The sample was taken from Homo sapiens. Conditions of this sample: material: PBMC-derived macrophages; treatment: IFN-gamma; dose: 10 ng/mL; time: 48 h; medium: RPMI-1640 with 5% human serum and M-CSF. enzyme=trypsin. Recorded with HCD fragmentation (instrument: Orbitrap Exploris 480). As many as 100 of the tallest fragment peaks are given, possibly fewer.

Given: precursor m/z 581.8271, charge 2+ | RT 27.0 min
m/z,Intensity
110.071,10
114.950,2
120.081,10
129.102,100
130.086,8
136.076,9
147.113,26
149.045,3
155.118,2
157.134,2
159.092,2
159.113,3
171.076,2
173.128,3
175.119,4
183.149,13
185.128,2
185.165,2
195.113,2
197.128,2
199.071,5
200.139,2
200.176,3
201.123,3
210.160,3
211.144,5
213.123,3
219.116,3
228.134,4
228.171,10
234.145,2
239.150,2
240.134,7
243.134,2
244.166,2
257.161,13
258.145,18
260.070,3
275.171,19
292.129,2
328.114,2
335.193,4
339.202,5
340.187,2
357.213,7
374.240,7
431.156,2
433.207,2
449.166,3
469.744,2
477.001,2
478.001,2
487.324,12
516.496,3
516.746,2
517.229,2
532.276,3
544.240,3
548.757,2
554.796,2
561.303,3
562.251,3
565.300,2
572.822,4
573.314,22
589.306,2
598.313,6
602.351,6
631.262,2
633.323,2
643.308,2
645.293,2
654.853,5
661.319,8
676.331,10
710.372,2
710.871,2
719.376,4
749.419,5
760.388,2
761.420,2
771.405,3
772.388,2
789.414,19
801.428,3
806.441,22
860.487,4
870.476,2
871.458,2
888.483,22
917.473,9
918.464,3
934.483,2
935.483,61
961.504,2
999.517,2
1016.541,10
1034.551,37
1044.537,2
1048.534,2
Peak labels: 147.113 [y1 +K], 275.171 [y2 +Q], 374.240 [y3 +V], 487.324 [y4 +L], 602.351 [y5 +D], 749.419 [y6 +F], 806.441 [y7 +G], 935.483 [y8 +E], 1034.551 [y9 +V], 228.171 [b2 +KV], 357.213 [b3 +E], 561.303 [b5 +GF], 676.331 [b6 +D], 789.414 [b7 +L], 888.483 [b8 +V], 1016.541 [b9 +Q], 129.102 [y1-18], 130.086 [y1-17], 257.161 [y2-18], 258.145 [y2-17], 917.473 [y8-18], 918.464 [y8-17], 210.160 [b2-18], 211.144 [b2-17], 339.202 [b3-18], 340.187 [b3-17], 771.405 [b7-18], 772.388 [b7-17], 870.476 [b8-18], 871.458 [b8-17], 999.517 [b9-17], 200.176 [a2], 761.420 [a7], 860.487 [a8], 572.822 [precursor-18^2], 573.314 [precursor-17^2], 200.139 [int VQ-28], 228.134 [int VQ], 433.207 [int VEGF], 449.166 [int EGFD], 120.081 [F immonium]
Peptide candidates:
1. KVEGFDLVQK (prob. 99%)
Molecular formula: C53H87N13O16
Monoisotopic mass: 1161.6394 Da
Mass error: +0.2 ppm
Protein match: Perilipin-2 (PLIN2, Q99541)
Species: Homo sapiens
Stretches of unproven order: none